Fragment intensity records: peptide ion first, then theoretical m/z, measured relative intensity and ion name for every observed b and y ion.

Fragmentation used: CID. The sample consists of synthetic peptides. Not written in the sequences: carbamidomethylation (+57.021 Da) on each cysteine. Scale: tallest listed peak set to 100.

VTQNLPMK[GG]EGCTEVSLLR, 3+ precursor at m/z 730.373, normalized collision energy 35
picco 288.20: 2 y2; picco 329.18: 1 b3; picco 401.29: 4 y3; picco 409.24: 2 y7^2+; picco 443.22: 3 b4
picco 488.32: 11 y4; picco 489.26: 4 y8^2+; picco 517.77: 2 y9^2+; picco 556.31: 21 b5; picco 578.29: 2 b9^2+
picco 582.29: 2 y10^2+; picco 587.39: 10 y5; picco 606.81: 4 b10^2+; picco 653.36: 2 b6; picco 686.82: 7 b11^2+
picco 703.36: 8 y11^2+; picco 716.43: 9 y6; picco 768.88: 2 y12^2+; picco 784.40: 2 b7; picco 801.87: 4 b13^2+
picco 817.48: 100 y7; picco 851.40: 4 b14^2+; picco 873.95: 8 y14^2+; picco 894.92: 1 b15^2+; picco 930.97: 13 y15^2+
picco 951.46: 1 b16^2+; picco 977.51: 3 y8; picco 995.00: 13 y16^2+; picco 1008.00: 3 b17^2+; picco 1026.54: 1 b8
picco 1034.53: 5 y9; picco 1045.52: 3 y17^2+

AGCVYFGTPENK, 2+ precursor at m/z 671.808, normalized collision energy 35
picco 261.16: 8 y2; picco 289.10: 16 b3; picco 323.16: 2 y6^2+; picco 388.16: 12 b4; picco 390.20: 3 y3
picco 396.70: 2 y7^2+; picco 478.23: 4 y8^2+; picco 487.25: 100 y4; picco 527.76: 6 y9^2+; picco 551.23: 29 b5
picco 588.30: 24 y5; picco 607.78: 24 y10^2+; picco 636.29: 19 y11^2+; picco 645.32: 88 y6; picco 698.30: 58 b6
picco 755.32: 19 b7; picco 792.39: 63 y7; picco 856.37: 37 b8; picco 953.42: 6 b9; picco 955.45: 72 y8
picco 1054.52: 16 y9; picco 1082.46: 5 b10; picco 1196.50: 4 b11; picco 1214.55: 1 y10

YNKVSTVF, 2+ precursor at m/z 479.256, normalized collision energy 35
picco 166.09: 52 y1; picco 253.14: 2 b4^2+; picco 265.15: 9 y2; picco 278.11: 18 b2; picco 340.70: 1 y6^2+
picco 347.18: 2 b6^2+; picco 366.20: 7 y3; picco 396.72: 18 b7^2+; picco 397.72: 6 y7^2+; picco 406.21: 12 b3
picco 453.23: 8 y4; picco 505.28: 11 b4; picco 552.30: 7 y5; picco 592.31: 11 b5; picco 680.40: 36 y6
picco 693.36: 13 b6; picco 792.43: 100 b7; picco 794.44: 8 y7

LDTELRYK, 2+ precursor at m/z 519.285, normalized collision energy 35
picco 229.12: 8 b2; picco 290.18: 1 y4^2+; picco 310.18: 4 y2; picco 330.17: 2 b3; picco 405.23: 100 y6^2+
picco 446.23: 2 b7^2+; picco 459.21: 3 b4; picco 462.74: 22 y7^2+; picco 466.28: 9 y3; picco 579.36: 23 y4
picco 708.40: 10 y5; picco 728.39: 7 b6; picco 809.45: 22 y6; picco 891.46: 7 b7; picco 924.48: 5 y7

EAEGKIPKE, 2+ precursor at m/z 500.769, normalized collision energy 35
picco 201.09: 22 b2; picco 276.16: 17 y2; picco 314.67: 11 b6^2+; picco 330.13: 6 b3; picco 336.21: 17 y6^2+
picco 373.21: 100 y3; picco 387.15: 11 b4; picco 400.73: 50 y7^2+; picco 427.24: 22 b8^2+; picco 436.25: 39 y8^2+
picco 486.29: 72 y4; picco 515.25: 22 b5; picco 614.39: 11 y5; picco 628.33: 39 b6; picco 671.41: 44 y6
picco 800.45: 33 y7; picco 853.48: 6 b8

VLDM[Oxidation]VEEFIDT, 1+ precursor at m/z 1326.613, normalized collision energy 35
picco 475.22: 2 b4; picco 574.29: 4 b5; picco 703.33: 8 b6; picco 832.38: 17 b7; picco 852.40: 2 y7
picco 979.44: 67 b8; picco 1092.53: 100 b9; picco 1207.56: 51 b10

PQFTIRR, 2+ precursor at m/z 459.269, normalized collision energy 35
picco 175.12: 72 y1; picco 226.12: 73 b2; picco 273.18: 3 y4^2+; picco 331.22: 28 y2; picco 346.71: 21 y5^2+
picco 372.21: 11 b6^2+; picco 373.19: 23 b3; picco 410.74: 50 y6^2+; picco 444.30: 100 y3; picco 474.23: 8 b4
picco 545.35: 33 y4; picco 587.32: 11 b5; picco 692.42: 43 y5; picco 743.42: 70 b6; picco 820.48: 4 y6

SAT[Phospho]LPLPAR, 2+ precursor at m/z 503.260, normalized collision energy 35
picco 159.08: 1 b2; picco 175.12: 1 y1; picco 246.16: 1 y2; picco 277.18: 8 y5^2+; picco 340.09: 6 b3
picco 343.21: 17 y3; picco 424.23: 2 y7^2+; picco 453.17: 14 b4; picco 456.29: 3 y4; picco 459.74: 2 y8^2+
picco 553.35: 100 y5; picco 663.31: 7 b6; picco 666.43: 5 y6; picco 847.44: 3 y7

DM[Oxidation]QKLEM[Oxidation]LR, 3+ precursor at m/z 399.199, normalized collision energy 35
picco 175.12: 6 y1; picco 218.12: 4 y3^2+; picco 260.12: 2 b4^2+; picco 263.07: 21 b2; picco 282.64: 4 y4^2+
picco 288.20: 13 y2; picco 316.66: 2 b5^2+; picco 339.19: 21 y5^2+; picco 381.18: 28 b6^2+; picco 391.13: 9 b3
picco 403.23: 11 y6^2+; picco 435.24: 34 y3; picco 454.70: 4 b7^2+; picco 467.26: 100 y7^2+; picco 519.22: 9 b4
picco 540.78: 6 y8^2+; picco 564.28: 26 y4; picco 632.31: 4 b5; picco 677.37: 8 y5

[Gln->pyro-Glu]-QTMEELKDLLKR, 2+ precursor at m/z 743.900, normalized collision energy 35
picco 303.21: 2 y2; picco 344.13: 5 b3; picco 386.76: 1 y6^2+; picco 416.30: 5 y3; picco 443.30: 3 y7^2+
picco 473.17: 4 b4; picco 507.82: 4 y8^2+; picco 529.38: 24 y4; picco 536.26: 1 b9^2+; picco 572.34: 6 y9^2+
picco 592.80: 1 b10^2+; picco 602.21: 8 b5; picco 637.86: 6 y10^2+; picco 644.41: 26 y5; picco 656.84: 3 b11^2+
picco 688.38: 3 y11^2+; picco 715.30: 100 b6; picco 772.50: 20 y6; picco 885.59: 17 y7; picco 958.42: 20 b8
picco 1014.63: 7 y8; picco 1071.50: 4 b9; picco 1143.67: 2 y9; picco 1184.59: 2 b10; picco 1312.68: 6 b11

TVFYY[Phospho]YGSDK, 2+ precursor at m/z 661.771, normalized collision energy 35
picco 201.12: 7 b2; picco 262.14: 2 y2; picco 348.19: 14 b3; picco 349.17: 2 y3; picco 406.19: 6 y4
picco 488.18: 2 y7^2+; picco 511.26: 6 b4; picco 561.71: 93 y8^2+; picco 569.26: 3 y5; picco 611.25: 5 y9^2+
picco 754.28: 1 b5; picco 812.29: 37 y6; picco 917.35: 4 b6; picco 974.37: 4 b7; picco 975.35: 50 y7
picco 1061.40: 3 b8; picco 1122.42: 100 y8; picco 1176.43: 4 b9